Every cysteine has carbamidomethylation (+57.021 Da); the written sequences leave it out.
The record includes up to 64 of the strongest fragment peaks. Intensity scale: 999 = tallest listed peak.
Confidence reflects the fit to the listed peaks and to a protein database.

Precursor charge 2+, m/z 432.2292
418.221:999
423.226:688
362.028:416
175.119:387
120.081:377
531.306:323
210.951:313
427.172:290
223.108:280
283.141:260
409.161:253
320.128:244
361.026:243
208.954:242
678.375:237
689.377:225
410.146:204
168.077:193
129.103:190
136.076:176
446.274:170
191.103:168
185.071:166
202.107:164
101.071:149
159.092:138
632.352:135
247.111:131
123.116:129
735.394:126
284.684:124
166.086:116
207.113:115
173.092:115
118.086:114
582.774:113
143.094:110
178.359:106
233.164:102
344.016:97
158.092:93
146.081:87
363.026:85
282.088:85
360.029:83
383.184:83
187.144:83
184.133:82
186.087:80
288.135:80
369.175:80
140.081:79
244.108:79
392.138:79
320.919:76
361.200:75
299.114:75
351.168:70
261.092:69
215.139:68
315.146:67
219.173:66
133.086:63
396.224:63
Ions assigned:
y1	175.119
y2	361.200
y3	418.221
y4	531.306
y5	678.375
y6	735.394
b2	186.087
b2-18	168.077
b3-18	315.146
a1	101.071
a2	158.092
precursor-18(2+)	423.226
immonium F	120.081
immonium W	159.092
Possible identities: {"QGFIGWR": 0.99}
Mods: none | Calculated monoisotopic mass: 862.4450 Da | Error: -1.3 ppm | Backbone bonds with an ion: 6 of 6 | Species: Homo sapiens | Neutral mass: 862.444 Da | Termini: one end was not made by the enzyme | Order not shown by the fragments: none

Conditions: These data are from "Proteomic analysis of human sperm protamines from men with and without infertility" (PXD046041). Source species: Homo sapiens. Sample conditions: material: sperm; extract: acid-extracted protamines, gel bands of protamine 1 and 2. Protease: trypsin. Instrument of acquisition: Orbitrap Fusion Lumos.